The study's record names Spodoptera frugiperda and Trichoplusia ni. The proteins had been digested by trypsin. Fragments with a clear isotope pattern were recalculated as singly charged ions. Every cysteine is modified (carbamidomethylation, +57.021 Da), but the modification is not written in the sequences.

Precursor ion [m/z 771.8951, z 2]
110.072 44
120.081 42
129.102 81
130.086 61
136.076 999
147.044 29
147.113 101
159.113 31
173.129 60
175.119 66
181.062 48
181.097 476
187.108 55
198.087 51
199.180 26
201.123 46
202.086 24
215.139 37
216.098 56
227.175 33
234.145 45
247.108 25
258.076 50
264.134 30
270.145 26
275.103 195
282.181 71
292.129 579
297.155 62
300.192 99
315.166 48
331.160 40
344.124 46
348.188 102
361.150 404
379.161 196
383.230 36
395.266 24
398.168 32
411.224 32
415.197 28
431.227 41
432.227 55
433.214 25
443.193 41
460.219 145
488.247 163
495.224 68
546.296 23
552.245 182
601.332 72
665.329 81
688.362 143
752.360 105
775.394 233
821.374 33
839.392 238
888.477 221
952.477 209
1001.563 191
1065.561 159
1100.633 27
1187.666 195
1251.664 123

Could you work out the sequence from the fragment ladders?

The precursor appears at m/z 771.8951 with charge 2+; its neutral mass is 1541.776 Da.

y ladder from the C-terminus, baseline water + proton = 19.018:
y1 147.113: +128.095 = K
y2 234.145: +87.032 = S
y3 348.188: +114.043 = N
y4 495.224: +147.036 = M(+15.99)
y5 552.245: +57.021 = G
y6 665.329: +113.084 = L/I
y7 752.360: +87.031 = S
y8 839.392: +87.032 = S
y9 952.477: +113.085 = L/I
y10 1065.561: +113.084 = L/I
y12 1251.664: +186.103 = a gap that may be S + V (this step gives no order)
From: last y ion; to: whole peptide (MH+); difference: 291.12 = a gap that may be Q + Y (this step gives no order)

b ions: N-terminus first, starting mass one proton (1.007):
b2 292.129: +291.122 = a gap that may be Q + Y (this step gives no order)
b3 379.161: +87.032 = S

b 379.161 plus y 1065.561 differs from the neutral mass plus two protons by 99.07 = V

Putting the steps together: [gap 291.122]SVLLSSLGM[+15.9949]NSK. This is not a full sequence. Leu and Ile weigh the same, so both are written L.

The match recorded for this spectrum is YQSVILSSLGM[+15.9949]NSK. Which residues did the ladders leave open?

YQ weighs 291.122, for the gap of 291.122.
Calculated mass 1541.776 Da; observed 1541.776 Da.

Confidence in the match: 99%
Labelled peaks: 129.102 y1-H2O; 130.086 y1-NH3; 136.076 immonium Y; 147.113 y1; 159.113 internal SV-CO; 173.129 internal LS-CO; 187.108 internal SV; 198.087 internal QS-H2O; 199.180 internal IL-CO; 201.123 internal LS; 216.098 internal QS; 227.175 internal IL; 234.145 y2; 264.134 a2; 275.103 b2-NH3; 282.181 internal SVI-H2O; 292.129 b2; 297.155 internal QSV-H2O; 300.192 internal SVI; 315.166 internal QSV; 331.160 y3-NH3; 348.188 y3; 361.150 b3-H2O; 379.161 b3; 431.227 y4-CH4SO; 460.219 b4-H2O; 488.247 y5-CH4SO; 495.224 y4; 552.245 y5; 601.332 y6-CH4SO; 665.329 y6; 688.362 y7-CH4SO; 752.360 y7; 775.394 y8-CH4SO; 839.392 y8; 888.477 y9-CH4SO; 952.477 y9; 1001.563 y10-CH4SO; 1065.561 y10; 1100.633 y11-CH4SO; 1187.666 y12-CH4SO; 1251.664 y12